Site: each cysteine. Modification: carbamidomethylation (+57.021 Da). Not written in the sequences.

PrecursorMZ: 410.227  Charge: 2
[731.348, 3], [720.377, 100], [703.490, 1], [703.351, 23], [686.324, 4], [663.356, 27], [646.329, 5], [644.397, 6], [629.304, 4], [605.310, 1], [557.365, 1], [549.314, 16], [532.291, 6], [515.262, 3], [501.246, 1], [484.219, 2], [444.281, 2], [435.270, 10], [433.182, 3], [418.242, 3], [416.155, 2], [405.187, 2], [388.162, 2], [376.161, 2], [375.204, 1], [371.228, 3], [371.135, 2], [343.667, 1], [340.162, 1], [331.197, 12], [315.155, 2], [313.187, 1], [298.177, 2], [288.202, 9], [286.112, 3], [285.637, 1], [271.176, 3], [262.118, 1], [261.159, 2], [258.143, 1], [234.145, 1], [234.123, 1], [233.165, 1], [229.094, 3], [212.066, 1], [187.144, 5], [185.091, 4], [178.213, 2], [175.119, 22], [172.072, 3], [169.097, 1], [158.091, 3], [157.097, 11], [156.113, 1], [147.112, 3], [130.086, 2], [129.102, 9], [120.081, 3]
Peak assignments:
y1 175.119
y2 288.202
y3 435.270
y4 549.314
y5 663.356
y6 720.377
b2 157.097
y1-NH3 158.091
y2-NH3 271.176
y3-NH3 418.242
y4-NH3 532.291
y5-NH3 646.329
y6-NH3 703.351
a2 129.102
int. GN 172.072
int. NN 229.094
int. FL-CO 233.165
int. NF-CO 234.123
int. FL 261.159
int. NF 262.118
int. GNN 286.112
int. NFL 375.204
int. NNF 376.161
int. GNNF 433.182
Imm-F 120.081
Putative peptide: VGNNFLR
Estimated confidence: 99%
Bonds covered: 6 of 6 | Measured neutral mass: 818.439 Da

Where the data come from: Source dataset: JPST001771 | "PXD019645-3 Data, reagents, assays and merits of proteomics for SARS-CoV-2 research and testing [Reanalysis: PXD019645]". Sample conditions: material: cells. Digestion enzyme: trypsin. The instrument was Orbitrap Fusion Lumos.